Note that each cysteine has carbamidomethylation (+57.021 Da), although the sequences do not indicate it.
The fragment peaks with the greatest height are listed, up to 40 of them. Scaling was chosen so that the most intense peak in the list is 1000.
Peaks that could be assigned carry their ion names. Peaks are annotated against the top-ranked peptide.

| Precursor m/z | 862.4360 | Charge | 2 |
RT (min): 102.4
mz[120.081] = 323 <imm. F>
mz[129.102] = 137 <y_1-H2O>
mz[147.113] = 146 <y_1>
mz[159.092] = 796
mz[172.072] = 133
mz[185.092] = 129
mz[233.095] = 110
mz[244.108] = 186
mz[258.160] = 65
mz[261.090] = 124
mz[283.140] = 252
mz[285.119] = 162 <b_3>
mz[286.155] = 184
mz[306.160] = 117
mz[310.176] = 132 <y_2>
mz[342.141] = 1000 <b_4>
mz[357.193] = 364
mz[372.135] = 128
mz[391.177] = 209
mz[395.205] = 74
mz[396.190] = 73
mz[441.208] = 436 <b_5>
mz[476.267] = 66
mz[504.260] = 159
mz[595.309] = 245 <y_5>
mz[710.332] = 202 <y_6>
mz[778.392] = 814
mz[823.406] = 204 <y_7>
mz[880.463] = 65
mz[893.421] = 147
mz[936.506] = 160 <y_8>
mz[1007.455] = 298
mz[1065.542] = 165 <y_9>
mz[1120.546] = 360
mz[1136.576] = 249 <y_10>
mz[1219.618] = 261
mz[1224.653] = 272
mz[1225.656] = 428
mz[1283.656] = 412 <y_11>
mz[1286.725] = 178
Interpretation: (ac)-AGNGVFAEIIDGEVYK
Conf.: 0.90
Mods: acetylation on the N-terminus | Bond coverage: 11 of 15 | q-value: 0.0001 | Protein's organism: Solanum lycopersicum | Stretches of unproven order: A1-N3, G12-V14

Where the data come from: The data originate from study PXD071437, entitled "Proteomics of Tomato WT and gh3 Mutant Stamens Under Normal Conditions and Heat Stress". organism=Solanum lycopersicum. Digestion was done with trypsin. Acquisition instrument: Q Exactive.